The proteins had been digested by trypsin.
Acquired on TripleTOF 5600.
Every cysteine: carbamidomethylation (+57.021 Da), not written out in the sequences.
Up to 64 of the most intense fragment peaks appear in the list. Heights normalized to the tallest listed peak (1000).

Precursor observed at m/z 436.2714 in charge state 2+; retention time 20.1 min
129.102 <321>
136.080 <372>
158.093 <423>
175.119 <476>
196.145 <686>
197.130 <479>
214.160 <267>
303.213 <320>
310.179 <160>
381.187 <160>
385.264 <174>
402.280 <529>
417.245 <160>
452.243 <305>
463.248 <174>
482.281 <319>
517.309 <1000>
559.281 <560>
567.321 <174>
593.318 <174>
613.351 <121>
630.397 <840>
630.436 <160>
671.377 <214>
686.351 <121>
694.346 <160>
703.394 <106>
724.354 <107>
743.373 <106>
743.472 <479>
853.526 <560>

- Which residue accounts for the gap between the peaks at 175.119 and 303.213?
  With a residue mass of 128.095, lysine (K) matches the gap of 128.094.

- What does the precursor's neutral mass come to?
  First m/z − 1.00728, then × 2: 870.528 Da.

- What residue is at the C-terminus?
  Arginine, symbol R.

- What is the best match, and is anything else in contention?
  1. QLLDVKR	99%

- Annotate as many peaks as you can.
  [(175.119, "y(1) +R"), (303.213, "y(2) +K"), (402.280, "y(3) +V"), (517.309, "y(4) +D"), (630.397, "y(5) +L"), (743.472, "y(6) +L"), (158.093, "y(1)-NH3"), (452.243, "b(4)-H2O")]